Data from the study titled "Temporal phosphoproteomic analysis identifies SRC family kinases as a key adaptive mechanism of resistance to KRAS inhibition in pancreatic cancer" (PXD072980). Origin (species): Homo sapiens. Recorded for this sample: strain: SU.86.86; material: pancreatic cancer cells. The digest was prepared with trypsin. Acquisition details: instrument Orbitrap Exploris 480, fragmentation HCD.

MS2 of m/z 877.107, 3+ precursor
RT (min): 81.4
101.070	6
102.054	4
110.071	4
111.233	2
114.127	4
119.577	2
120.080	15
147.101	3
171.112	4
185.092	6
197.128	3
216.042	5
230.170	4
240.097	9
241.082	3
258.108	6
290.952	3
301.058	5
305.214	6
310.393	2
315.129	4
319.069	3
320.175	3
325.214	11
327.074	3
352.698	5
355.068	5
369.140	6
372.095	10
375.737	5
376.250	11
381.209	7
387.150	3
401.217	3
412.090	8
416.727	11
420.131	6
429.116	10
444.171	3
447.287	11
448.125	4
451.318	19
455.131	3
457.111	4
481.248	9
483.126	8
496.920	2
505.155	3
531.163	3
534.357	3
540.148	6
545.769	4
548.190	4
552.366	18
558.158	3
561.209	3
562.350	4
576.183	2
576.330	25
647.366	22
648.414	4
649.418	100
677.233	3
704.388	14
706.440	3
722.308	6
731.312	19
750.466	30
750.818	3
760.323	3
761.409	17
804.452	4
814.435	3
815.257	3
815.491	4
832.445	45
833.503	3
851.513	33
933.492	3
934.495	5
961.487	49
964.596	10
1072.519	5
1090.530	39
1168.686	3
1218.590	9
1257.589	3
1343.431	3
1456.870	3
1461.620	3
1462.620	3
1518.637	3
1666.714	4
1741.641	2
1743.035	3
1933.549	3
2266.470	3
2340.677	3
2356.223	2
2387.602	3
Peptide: [+304.2071]-AAEAGGAEEQY[+79.9663]GFLTTPTK[+304.2071]
Confidence: secure, 99%
Modifications: a TMTpro tag on the N-terminus, phosphorylation on Y11 and a TMTpro tag on K19 | Calculated monoisotopic mass: 2628.2970 Da | Share of listed intensity explained: 72% | From protein: Microtubule-associated protein 1B (MAP1B, P46821) | Location: 1052-1070 | Protein's organism: Homo sapiens | Neutral mass: 2628.299 Da
Fragment ions:
101.070,imm. Q
102.054,imm. E
120.080,imm. F
216.042,imm. Y(ph)
240.097,int(EQ-H2O)
258.108,int(EQ)
301.058,int(Y[+79.9663]G)
305.214,intact tag
315.129,int(EAGG)
325.214,y3(2+)
369.140,int(EEQ-H2O)
372.095,int(QY[+79.9663])
375.737,y4(2+)
376.250,b1
387.150,int(EEQ)
429.116,int(QY[+79.9663]G)
447.287,b2
448.125,int(Y[+79.9663]GF)
451.318,y1
534.357,y2-H2O
552.366,y2
558.158,int(EQY[+79.9663]G)
561.209,int(Y[+79.9663]GFL)
576.183,int(QY[+79.9663]GF)
576.330,b3
647.366,b4
649.418,y3
704.388,b5
750.466,y4
761.409,b6
804.452,a7
814.435,b7-H2O
832.445,b7
833.503,y5-H2O
851.513,y5
933.492,a8
961.487,b8
964.596,y6
1072.519,b9-H2O
1090.530,b9
1168.686,y8
1218.590,b10
1461.620,b11
1462.620,b11 13C
1518.637,b12